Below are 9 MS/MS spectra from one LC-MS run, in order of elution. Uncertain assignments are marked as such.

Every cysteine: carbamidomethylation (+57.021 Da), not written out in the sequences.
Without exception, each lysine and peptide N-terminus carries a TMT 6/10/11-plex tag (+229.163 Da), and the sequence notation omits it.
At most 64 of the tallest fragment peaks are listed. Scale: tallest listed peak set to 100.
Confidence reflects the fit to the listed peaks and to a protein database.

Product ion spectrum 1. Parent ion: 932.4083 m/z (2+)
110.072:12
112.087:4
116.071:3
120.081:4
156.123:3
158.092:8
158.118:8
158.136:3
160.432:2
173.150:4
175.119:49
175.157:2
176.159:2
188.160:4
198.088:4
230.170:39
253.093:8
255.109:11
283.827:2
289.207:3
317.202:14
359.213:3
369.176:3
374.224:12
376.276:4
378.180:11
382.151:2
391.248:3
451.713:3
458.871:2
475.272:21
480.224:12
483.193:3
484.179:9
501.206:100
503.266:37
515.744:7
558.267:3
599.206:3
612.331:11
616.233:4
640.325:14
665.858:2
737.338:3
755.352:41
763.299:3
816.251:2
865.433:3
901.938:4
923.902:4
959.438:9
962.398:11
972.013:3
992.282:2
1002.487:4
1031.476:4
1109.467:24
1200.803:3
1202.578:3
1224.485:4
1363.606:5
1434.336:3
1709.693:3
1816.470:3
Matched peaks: y1+ at 175.12, y5+ at 501.21, y6+ at 616.23, y7+ at 763.30, y10+ at 962.40, y11+ at 1109.47, y12+ at 1224.49, b1+ at 317.20, b2+ at 374.22, b3+ at 503.27, b4+ at 640.33, b5+ at 755.35, b7+ at 959.44, b8++ at 515.74, b11+ at 1363.61, y1-NH3+ at 158.09, y2-NH3+ at 255.11, y5-H2O+ at 483.19, y5-NH3+ at 484.18, y6-NH3+ at 599.21, b5-H2O+ at 737.34, a1+ at 289.21, a3+ at 475.27, a4+ at 612.33, parent-NH3++ at 923.90, internal HD at 253.09, imm(H) at 110.07, imm(R-NH3) at 112.09, imm(F) at 120.08, tag ion at 230.17
Rank 1: SGEHDFGAAFDGDGD(-18.01)R [medium]; alternatively SGEHDFGAAFDGD(-18.01)GDR [very low]
Protein: Phosphoglucomutase-1 (Pgm1, Q9D0F9); Location: 278-293

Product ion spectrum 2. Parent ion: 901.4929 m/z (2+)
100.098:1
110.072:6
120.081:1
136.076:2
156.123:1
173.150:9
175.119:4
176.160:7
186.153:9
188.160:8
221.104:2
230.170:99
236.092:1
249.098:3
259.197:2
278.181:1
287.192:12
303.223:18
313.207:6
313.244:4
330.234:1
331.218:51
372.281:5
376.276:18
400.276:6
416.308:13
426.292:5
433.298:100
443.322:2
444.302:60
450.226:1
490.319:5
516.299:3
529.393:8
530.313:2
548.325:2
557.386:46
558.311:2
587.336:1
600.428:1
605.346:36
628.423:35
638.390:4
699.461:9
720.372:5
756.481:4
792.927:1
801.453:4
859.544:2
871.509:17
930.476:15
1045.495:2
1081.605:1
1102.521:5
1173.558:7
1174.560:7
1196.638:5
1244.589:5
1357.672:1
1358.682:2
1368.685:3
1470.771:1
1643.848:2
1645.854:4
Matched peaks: y1+ at 175.12, b1+ at 331.22, b2+ at 444.30, b5+ at 801.45, b9+ at 1357.67, b10+ at 1470.77, b2-H2O+ at 426.29, b6-H2O+ at 930.48, a1+ at 303.22, a2+ at 416.31, imm(F) at 120.08, imm(Y) at 136.08, tag ion at 230.17, b9+ 13C at 1358.68
Rank 1: TLGNWM(+15.99)VYFLRR with an M+1 precursor [low]

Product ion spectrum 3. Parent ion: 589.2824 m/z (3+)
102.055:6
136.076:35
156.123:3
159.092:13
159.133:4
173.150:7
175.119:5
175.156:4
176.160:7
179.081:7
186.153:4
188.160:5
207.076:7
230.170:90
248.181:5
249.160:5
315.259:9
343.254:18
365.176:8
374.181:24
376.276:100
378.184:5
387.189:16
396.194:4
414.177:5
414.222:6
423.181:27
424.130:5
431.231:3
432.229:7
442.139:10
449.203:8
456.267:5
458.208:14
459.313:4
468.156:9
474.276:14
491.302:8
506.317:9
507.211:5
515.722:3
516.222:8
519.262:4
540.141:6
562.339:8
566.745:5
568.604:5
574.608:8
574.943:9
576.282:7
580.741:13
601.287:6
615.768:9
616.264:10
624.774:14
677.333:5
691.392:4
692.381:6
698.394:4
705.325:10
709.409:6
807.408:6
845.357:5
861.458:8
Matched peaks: y1+ at 376.28, y2+ at 491.30, y3+ at 562.34, y5++ at 458.21, y6++ at 515.72, b1+ at 343.25, b2+ at 506.32, y2-NH3+ at 474.28, y5-H2O++ at 449.20, y6-NH3++ at 507.21, a1+ at 315.26, internal DWE(+37.95)A at 540.14, imm(E) at 102.06, imm(Y) at 136.08, imm(W) at 159.09, tag ion at 230.17
Rank 1: LYTEDWEADK plus a calcium ion in place of two protons (+37.947 Da), site not determined [fairly high]

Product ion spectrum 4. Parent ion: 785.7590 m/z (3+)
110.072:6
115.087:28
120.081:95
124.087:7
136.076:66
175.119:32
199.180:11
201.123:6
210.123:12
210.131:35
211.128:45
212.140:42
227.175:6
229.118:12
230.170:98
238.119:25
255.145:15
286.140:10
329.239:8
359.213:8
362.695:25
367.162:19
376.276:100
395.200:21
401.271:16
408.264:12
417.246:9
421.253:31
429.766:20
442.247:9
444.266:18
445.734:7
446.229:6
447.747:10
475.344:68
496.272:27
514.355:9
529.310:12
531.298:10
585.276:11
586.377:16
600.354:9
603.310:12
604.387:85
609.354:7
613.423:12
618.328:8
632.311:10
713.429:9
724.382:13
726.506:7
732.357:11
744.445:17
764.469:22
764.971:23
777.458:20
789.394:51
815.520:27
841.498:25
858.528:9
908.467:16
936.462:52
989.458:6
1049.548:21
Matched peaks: y1+ at 376.28, y2+ at 475.34, y3+ at 604.39, b1+ at 329.24, b2+ at 444.27, b3+ at 531.30, b4+ at 618.33, b6+ at 789.39, b7+ at 936.46, b8+ at 1049.55, y3-H2O+ at 586.38, a7+ at 908.47, internal LI-CO at 199.18, internal ID-CO at 201.12, internal LI at 227.18, internal ID at 229.12, internal IDG at 286.14, imm(F) at 120.08, imm(Y) at 136.08, tag ion at 230.17
Rank 1: VDSSNGFLIDGYPREVK with an M+1 precursor [fairly high]
Calculated monoisotopic mass: 2353.2684 Da; Protein: Adenylate kinase isoenzyme 1 (Ak1, Q9R0Y5); Location: 84-100; Residues whose order the peaks leave open: N5-G6, I9-R14

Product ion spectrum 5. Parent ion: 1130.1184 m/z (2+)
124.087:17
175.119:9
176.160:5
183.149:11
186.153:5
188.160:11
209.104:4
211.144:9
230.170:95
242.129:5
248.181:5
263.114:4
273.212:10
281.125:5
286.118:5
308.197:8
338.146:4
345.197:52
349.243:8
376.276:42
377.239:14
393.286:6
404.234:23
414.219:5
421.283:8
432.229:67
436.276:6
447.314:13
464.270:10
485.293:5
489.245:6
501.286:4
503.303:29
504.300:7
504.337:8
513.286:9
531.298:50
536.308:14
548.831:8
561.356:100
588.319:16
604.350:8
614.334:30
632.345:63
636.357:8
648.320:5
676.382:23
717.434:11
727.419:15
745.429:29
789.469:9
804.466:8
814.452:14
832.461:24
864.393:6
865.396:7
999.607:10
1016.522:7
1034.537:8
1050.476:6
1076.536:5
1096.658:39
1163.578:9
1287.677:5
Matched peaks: y1+ at 376.28, y2+ at 447.31, y3+ at 504.34, y4+ at 561.36, y5+ at 676.38, y6+ at 789.47, y8+ at 999.61, y9+ at 1096.66, y9++ at 548.83, y13++ at 814.45, b1+ at 345.20, b2+ at 432.23, b3+ at 531.30, b4+ at 632.35, b5+ at 745.43, b6+ at 832.46, b7+ at 1034.54, b8+ at 1163.58, y10-H2O++ at 604.35, b2-H2O+ at 414.22, b3-H2O+ at 513.29, b4-H2O+ at 614.33, b5-H2O+ at 727.42, b7-H2O+ at 1016.52, a2+ at 404.23, a3+ at 503.30, a5+ at 717.43, a6+ at 804.47, internal PL-CO at 183.15, internal PL at 211.14, internal PPL at 308.20, internal PPLI at 421.28, internal PPLID at 536.31, tag ion at 230.17
Rank 1: DSVTLSW(+15.99)EPPLIDGGAK [fairly high]
Calculated monoisotopic mass: 2258.2200 Da; Protein: Titin (Ttn, A2ASS6); Location: 27002-27018; Residues whose order the peaks leave open: P10-L11

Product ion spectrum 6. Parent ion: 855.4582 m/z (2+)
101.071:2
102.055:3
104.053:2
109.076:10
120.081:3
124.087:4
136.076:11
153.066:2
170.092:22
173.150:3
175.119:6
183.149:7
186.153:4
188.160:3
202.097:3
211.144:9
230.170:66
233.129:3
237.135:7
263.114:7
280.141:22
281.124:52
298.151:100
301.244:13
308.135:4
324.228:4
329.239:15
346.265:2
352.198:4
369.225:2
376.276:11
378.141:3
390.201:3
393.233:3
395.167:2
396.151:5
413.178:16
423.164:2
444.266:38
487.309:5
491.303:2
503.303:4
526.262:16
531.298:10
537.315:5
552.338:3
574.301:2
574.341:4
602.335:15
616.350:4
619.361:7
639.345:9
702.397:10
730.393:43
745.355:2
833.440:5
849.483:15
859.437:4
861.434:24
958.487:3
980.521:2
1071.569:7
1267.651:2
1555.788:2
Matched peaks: none made
Rank 1: unidentified

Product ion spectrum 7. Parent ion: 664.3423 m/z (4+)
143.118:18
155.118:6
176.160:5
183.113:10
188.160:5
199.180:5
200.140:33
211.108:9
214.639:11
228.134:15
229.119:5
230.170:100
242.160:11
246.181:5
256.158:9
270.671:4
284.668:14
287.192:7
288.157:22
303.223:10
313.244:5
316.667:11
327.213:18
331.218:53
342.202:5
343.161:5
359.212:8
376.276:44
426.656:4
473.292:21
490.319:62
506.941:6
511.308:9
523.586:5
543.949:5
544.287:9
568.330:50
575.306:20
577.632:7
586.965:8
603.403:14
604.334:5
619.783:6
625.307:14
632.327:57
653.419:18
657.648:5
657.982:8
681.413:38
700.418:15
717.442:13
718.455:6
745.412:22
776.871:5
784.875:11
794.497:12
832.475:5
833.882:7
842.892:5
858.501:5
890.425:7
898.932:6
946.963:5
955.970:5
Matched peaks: y1+ at 376.28, y2+ at 490.32, y3+ at 603.40, y4+ at 717.44, y5+ at 832.48, y11++ at 784.88, y13++ at 898.93, b1+ at 331.22, b3+ at 575.31, b4+ at 632.33, b5+ at 745.41, b6+ at 858.50, y2-NH3+ at 473.29, y4-NH3+ at 700.42, y12-NH3++ at 833.88, y13-NH3++ at 890.43, y14-NH3++ at 946.96, b3-CH4SO+ at 511.31, b4-CH4SO+ at 568.33, b5-CH4SO+ at 681.41, b6-CH4SO+ at 794.50, a1+ at 303.22, a4+ at 604.33, internal ILD at 342.20, internal DNI at 343.16, tag ion at 230.17
Rank 1: TPM(+15.99)GIILDALEQQEDNINK plus a calcium ion in place of two protons (+37.947 Da), site not determined [fairly high]; alternatively TP(+15.99)MGIILDALEQQEDNINK with a calcium ion in place of two protons (+37.947 Da); the site is not settled [very low]
Protein: PRA1 family protein 3 (Arl6ip5, Q8R5J9); Location: 160-178

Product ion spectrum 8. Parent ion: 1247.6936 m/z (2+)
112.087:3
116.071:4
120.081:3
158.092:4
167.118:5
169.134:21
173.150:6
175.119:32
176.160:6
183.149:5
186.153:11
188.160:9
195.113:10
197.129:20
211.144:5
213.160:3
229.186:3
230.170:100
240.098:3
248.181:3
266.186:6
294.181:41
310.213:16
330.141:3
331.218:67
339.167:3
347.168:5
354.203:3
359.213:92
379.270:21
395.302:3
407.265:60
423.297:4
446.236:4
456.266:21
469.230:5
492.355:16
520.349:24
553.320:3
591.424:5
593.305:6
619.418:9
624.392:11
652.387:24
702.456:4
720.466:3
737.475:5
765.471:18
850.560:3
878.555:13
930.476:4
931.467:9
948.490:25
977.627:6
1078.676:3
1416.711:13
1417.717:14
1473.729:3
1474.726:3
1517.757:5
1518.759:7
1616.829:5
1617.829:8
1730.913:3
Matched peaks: y1+ at 175.12, y3+ at 347.17, y4+ at 446.24, y5+ at 593.31, y8+ at 948.49, y12+ at 1416.71, y13+ at 1517.76, y14+ at 1616.83, b1+ at 359.21, b2+ at 456.27, b3+ at 553.32, b4+ at 652.39, b5+ at 765.47, b6+ at 878.56, b7+ at 977.63, b8+ at 1078.68, y1-NH3+ at 158.09, y3-NH3+ at 330.14, y8-H2O+ at 930.48, y8-NH3+ at 931.47, a1+ at 331.22, a4+ at 624.39, a5+ at 737.48, a6+ at 850.56, internal PP-CO at 167.12, internal PV-CO at 169.13, internal PL-CO at 183.15, internal PP at 195.11, internal PV at 197.13, internal PL at 211.14, internal VL at 213.16, internal PPV at 294.18, internal PVL at 310.21, internal PLE(+14.02) at 354.20, internal PPVL at 407.27, internal PVLI at 423.30, internal PLE(+14.02)D at 469.23, internal PPVLI at 520.35, internal PPVLIV at 619.42, imm(R-NH3) at 112.09, imm(F) at 120.08, tag ion at 230.17, y12+ 13C at 1417.72, y13+ 13C at 1518.76, y14+ 13C at 1617.83
Rank 1: EPPVLIVTPLE(+14.02)DQQVFVGDR [medium]; alternatively EPPVLIVTPLED(+14.02)QQVFVGDR [very low]
Protein: Myosin-binding protein C, fast-type (Mybpc2, Q5XKE0); Location: 338-357

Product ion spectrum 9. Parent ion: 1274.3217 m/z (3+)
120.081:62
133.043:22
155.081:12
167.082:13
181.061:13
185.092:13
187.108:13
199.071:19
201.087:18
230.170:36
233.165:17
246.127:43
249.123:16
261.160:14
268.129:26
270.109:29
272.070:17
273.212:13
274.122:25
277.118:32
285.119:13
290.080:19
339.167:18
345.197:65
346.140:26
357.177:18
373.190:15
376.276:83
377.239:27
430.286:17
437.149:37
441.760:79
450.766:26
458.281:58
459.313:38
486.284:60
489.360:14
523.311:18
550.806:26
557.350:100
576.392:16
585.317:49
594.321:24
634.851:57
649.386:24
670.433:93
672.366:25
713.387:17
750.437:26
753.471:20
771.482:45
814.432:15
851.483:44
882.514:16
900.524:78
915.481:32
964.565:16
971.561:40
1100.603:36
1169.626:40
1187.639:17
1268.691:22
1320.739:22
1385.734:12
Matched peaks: y1+ at 376.28, y2+ at 523.31, y3+ at 713.39, y4+ at 814.43, y5+ at 915.48, b1+ at 345.20, b2+ at 458.28, b3+ at 557.35, b4+ at 670.43, b5+ at 771.48, b6+ at 900.52, b7+ at 971.56, b8+ at 1100.60, b9+ at 1187.64, y2-CH4SO+ at 459.31, y3-CH4SO+ at 649.39, y4-CH4SO+ at 750.44, y5-CH4SO+ at 851.48, y6-CH4SO+ at 964.57, y10-CH4SO+ at 1320.74, b5-H2O+ at 753.47, b6-H2O+ at 882.51, b9-H2O+ at 1169.63, b10-H2O+ at 1268.69, a2+ at 430.29, internal SP-H2O at 167.08, internal SP at 185.09, internal SV at 187.11, internal EA at 201.09, internal IF-CO at 233.17, internal CL-CO at 246.13, internal FE-CO at 249.12, internal IF at 261.16, internal EC-H2O at 272.07, internal CL at 274.12, internal FE at 277.12, internal EC at 290.08, internal PSTA at 357.18, internal CLV at 373.19, internal FEC at 437.15, imm(F) at 120.08, imm(C(cam)) at 133.04, tag ion at 230.17
Rank 1: DIVLTEAESVGSSAIFECLVSPSTAITTW(+3.99)M(+15.99)K [low]

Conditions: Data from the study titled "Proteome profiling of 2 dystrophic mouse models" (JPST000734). organism=Mus musculus. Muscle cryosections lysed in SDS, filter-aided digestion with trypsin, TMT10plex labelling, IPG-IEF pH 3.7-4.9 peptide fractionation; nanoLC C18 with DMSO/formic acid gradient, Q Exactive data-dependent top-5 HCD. Sample conditions: strain: C57BL/6 background; material: tibialis anterior muscle; health: mixed: healthy and Duchenne muscular dystrophy models; time: 80 weeks of age; multiplexed genotypes: wild type, mdx, mdx52 (3 mice each); fraction: IEF fraction 16. Protease for the digest: trypsin. Instrument = Q Exactive; fragmentation = HCD.